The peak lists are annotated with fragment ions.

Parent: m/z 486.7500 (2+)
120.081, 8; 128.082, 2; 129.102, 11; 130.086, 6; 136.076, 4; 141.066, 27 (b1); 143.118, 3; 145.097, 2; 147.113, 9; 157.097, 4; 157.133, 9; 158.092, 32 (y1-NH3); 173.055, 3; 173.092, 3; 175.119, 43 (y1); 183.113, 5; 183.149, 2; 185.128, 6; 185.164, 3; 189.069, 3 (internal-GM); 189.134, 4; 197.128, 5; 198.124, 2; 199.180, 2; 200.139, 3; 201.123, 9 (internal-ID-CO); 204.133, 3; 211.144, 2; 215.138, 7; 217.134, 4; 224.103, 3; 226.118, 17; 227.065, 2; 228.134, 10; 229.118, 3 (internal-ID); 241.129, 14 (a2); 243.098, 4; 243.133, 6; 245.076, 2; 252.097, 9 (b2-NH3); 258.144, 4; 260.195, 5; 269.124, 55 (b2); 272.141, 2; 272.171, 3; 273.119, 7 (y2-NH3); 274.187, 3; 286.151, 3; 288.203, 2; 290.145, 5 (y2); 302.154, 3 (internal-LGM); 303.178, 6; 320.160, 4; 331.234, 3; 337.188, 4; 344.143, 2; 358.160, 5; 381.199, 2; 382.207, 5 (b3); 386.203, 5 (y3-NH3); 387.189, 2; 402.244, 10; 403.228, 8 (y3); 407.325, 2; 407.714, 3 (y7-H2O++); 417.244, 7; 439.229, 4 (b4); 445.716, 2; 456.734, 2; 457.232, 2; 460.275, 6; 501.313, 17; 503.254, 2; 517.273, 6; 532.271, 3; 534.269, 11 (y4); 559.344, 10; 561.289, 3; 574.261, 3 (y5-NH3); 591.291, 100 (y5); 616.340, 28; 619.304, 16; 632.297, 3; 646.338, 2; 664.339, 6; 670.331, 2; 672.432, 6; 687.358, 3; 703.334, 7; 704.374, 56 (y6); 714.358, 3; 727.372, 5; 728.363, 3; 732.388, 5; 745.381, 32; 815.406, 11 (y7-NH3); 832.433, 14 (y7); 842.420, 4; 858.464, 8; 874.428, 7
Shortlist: {"(+43.01)-PQLGMIDR": "99%"}
PTMs: carbamylation on the N-terminus
Intensity explained: 50%
Cleavages seen: 7 of 7
Species: Homo sapiens
Precursor neutral mass: 971.485 Da
Order not shown by the fragments: none

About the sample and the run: Organism: Homo sapiens. Sample conditions: run type: fraction series; strain: HEK293; material: cells; dose: 250 µg peptide; fraction: 01. Digestion: trypsin. These are HCD spectra.